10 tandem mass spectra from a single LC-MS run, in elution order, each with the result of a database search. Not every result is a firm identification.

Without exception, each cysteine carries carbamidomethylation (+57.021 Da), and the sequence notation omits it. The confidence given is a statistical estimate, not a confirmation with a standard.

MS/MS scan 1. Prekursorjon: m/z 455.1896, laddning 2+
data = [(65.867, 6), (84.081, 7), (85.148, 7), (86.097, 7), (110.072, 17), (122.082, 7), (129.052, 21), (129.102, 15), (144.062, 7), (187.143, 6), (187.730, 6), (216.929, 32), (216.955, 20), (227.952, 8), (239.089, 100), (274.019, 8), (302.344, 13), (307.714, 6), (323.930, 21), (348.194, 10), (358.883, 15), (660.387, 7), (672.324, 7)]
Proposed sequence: no confident match

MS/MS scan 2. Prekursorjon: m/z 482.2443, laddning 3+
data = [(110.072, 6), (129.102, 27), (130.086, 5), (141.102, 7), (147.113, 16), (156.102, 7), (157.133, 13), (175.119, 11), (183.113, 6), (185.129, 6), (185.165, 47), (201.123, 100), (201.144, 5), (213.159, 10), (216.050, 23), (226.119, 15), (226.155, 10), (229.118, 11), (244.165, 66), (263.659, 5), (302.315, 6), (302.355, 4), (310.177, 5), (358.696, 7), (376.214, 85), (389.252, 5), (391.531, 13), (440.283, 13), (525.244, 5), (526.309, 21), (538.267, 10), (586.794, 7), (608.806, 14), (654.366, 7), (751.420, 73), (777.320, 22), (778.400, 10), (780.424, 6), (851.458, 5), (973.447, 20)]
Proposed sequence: DIGSATAHHDPVPK (0.90)
Cleavages seen: 4 of 13
Matched peaks:
147.11: y1
244.17: y2
440.28: y4
608.81: y12^2+
229.12: b2
129.10: y1-18
130.09: y1-17
226.16: y2-18
201.12: a2
110.07: immonium H
Further peaks fit a co-eluting peptide: VIPQHLTR (2+), giving y1 175.12, b2 213.16, y3 389.25, y4 526.31, y5 654.37, y6 751.42

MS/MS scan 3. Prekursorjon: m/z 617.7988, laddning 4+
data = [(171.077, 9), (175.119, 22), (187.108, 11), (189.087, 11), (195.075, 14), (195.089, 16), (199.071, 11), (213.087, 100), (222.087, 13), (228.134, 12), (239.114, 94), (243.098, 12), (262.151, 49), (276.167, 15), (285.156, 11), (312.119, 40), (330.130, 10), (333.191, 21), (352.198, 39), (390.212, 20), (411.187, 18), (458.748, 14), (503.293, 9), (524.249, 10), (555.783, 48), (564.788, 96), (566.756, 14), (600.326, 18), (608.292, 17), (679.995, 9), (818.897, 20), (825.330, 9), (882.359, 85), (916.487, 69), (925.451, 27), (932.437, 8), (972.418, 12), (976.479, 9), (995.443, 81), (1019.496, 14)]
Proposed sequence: unknown

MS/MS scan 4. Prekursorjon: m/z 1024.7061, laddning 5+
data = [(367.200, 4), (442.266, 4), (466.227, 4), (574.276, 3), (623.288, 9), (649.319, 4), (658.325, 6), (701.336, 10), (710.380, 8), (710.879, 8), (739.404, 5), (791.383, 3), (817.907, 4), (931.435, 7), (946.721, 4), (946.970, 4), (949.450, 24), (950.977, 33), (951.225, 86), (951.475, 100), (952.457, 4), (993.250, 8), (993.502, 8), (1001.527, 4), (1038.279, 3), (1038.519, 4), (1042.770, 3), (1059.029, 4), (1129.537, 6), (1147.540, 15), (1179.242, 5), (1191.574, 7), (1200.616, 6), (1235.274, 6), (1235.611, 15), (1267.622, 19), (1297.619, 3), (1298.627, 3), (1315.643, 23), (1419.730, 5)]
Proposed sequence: unknown

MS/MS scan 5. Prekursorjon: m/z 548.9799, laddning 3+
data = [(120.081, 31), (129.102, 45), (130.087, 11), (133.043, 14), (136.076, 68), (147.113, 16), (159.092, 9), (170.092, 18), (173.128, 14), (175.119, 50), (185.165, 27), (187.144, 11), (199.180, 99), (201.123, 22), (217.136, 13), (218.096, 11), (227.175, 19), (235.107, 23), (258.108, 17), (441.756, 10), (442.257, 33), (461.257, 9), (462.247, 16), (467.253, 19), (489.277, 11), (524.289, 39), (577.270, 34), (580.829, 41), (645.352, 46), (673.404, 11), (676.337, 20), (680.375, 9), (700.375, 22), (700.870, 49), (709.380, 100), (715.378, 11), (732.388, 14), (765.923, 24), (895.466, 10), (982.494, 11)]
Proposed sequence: unassigned

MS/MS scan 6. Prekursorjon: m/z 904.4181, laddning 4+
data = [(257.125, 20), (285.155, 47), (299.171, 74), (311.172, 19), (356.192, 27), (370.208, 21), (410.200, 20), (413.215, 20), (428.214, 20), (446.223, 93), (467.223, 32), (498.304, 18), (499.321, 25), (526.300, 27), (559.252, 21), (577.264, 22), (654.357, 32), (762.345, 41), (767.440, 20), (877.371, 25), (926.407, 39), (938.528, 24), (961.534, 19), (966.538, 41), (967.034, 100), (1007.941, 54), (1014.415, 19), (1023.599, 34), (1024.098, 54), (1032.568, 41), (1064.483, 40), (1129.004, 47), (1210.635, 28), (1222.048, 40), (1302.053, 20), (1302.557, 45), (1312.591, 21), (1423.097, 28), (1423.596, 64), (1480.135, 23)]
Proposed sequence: unidentified

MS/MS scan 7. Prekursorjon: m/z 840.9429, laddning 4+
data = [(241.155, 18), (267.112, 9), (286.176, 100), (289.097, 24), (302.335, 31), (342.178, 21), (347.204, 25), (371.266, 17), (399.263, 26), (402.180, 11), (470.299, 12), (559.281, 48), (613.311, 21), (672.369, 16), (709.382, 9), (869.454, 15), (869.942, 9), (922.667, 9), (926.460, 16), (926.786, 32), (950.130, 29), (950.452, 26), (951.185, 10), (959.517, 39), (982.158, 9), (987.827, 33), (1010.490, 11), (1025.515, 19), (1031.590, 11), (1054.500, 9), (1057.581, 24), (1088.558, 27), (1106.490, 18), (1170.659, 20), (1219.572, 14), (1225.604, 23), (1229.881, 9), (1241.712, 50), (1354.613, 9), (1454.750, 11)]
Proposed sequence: none found
Seems to contain ions of: TALILAAENCHTEVVGLLTQHESSLLPDATR (4+), giving b3 286.18, y3 347.20, b4 399.26, y5 559.28, y6 672.37, y9 959.52, y10 1088.56

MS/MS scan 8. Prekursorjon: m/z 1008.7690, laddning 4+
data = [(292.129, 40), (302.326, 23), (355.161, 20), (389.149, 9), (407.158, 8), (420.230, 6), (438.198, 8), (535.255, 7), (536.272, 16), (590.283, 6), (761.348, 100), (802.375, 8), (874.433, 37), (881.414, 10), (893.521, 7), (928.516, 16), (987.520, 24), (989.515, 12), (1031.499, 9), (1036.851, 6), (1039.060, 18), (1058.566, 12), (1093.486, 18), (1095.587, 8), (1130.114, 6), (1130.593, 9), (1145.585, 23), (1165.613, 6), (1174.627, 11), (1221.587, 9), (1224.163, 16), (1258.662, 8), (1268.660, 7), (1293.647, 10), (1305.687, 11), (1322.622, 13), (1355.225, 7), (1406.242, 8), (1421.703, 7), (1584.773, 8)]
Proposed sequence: no peptide assigned

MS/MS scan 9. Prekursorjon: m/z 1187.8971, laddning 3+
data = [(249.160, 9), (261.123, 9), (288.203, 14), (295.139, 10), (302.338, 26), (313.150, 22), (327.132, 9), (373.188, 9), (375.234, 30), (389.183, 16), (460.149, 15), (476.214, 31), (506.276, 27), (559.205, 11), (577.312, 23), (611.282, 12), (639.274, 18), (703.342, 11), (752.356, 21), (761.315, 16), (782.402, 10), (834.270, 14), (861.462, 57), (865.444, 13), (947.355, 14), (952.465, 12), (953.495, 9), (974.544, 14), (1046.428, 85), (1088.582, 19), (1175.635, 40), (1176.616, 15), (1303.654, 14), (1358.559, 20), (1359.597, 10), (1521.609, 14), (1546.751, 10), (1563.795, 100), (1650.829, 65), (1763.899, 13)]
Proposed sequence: none found

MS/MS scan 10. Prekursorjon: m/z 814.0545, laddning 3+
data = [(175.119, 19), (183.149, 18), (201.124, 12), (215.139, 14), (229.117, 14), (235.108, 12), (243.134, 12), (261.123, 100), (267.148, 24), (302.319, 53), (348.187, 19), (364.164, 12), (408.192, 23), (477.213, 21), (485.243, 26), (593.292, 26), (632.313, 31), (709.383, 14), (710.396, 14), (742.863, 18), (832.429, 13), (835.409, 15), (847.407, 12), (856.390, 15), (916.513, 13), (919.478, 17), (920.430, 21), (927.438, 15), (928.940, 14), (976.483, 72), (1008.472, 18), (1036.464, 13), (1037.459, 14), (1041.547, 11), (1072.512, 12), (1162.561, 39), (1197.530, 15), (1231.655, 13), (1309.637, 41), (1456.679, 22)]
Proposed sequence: no reliable match

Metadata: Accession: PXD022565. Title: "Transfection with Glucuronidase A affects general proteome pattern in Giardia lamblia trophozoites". Taxonomy: Giardia duodenalis assemblage B. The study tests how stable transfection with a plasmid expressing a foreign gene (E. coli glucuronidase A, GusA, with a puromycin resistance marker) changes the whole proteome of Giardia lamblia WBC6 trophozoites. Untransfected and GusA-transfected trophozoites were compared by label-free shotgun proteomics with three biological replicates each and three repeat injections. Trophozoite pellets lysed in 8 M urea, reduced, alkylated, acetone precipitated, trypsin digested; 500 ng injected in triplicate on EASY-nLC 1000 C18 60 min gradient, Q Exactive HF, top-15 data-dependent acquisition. Digestion protease: trypsin. Measured on Q Exactive HF (HCD).